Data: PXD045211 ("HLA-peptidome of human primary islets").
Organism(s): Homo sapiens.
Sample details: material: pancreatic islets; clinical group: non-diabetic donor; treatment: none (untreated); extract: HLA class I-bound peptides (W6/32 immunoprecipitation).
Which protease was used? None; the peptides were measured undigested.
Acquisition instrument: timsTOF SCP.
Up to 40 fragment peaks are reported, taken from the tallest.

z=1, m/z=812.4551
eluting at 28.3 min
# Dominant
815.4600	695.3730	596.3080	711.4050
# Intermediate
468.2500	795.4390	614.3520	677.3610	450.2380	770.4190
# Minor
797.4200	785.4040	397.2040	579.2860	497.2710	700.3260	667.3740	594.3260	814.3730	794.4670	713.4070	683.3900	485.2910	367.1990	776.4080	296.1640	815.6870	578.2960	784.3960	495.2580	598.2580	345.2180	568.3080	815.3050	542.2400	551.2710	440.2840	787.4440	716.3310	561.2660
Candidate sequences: {"TPPTAQVV": "firm"}
Chemical formula: C36H61N9O12
Calculated monoisotopic mass: 811.4440 Da
Share of listed intensity explained: 63%
Protein's organism: Homo sapiens
Observed mass: 811.448 Da
Order not fixed by the main ion series: none
Matched peaks: [(695.3730, "b7"), (596.3080, "b6"), (711.4050, "y7"), (468.2500, "b5"), (795.4390, "prec-NH3"), (614.3520, "y6"), (677.3610, "b7-H2O"), (450.2380, "b5-H2O"), (397.2040, "b4"), (579.2860, "b6-NH3"), (497.2710, "int. PTAQV"), (667.3740, "a7"), (594.3260, "int. PPTAQV"), (794.4670, "prec-H2O"), (367.1990, "int. PPTA"), (296.1640, "b3"), (578.2960, "b6-H2O"), (495.2580, "int. PPTAQ"), (345.2180, "y3"), (568.3080, "a6")]